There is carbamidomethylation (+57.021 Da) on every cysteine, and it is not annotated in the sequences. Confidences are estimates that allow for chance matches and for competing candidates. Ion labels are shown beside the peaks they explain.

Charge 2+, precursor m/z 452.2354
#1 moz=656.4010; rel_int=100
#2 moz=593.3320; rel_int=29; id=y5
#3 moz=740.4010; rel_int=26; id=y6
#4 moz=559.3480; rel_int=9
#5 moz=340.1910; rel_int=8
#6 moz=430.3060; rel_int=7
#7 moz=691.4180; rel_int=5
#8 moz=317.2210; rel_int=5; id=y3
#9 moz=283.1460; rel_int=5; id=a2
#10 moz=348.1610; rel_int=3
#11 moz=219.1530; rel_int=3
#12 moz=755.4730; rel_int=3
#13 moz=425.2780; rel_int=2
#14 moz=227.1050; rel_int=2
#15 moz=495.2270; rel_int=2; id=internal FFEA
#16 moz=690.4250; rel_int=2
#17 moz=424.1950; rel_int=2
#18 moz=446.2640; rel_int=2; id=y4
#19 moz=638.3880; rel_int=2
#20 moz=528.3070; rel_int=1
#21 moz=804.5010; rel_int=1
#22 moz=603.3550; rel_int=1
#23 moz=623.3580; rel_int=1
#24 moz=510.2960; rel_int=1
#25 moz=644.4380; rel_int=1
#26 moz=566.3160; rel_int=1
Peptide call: YFFEAVK
Reliability: confident, 98%
Alternatives: none found
Elemental formula: C46H62N8O11
Mass error: +2.7 ppm
Explained intensity: 30%
Backbone bonds with an ion: 4 of 6
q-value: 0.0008
Measured neutral mass: 902.456 Da
Residues the ladder does not order: A5-K7

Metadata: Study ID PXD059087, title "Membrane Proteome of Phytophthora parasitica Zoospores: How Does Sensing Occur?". Organism: Phytophthora nicotianae. Sample details: material: zoospore flagella membrane fraction; time: zoospore stage; medium: V8 liquid medium, then 2% water agar for 7 days, zoospores released in water; extract: membrane-enriched (Mem-PER), SDS-PAGE gel band in-gel tryptic digest. Cleavage enzyme: trypsin. For these measurements the instrument was timsTOF Pro.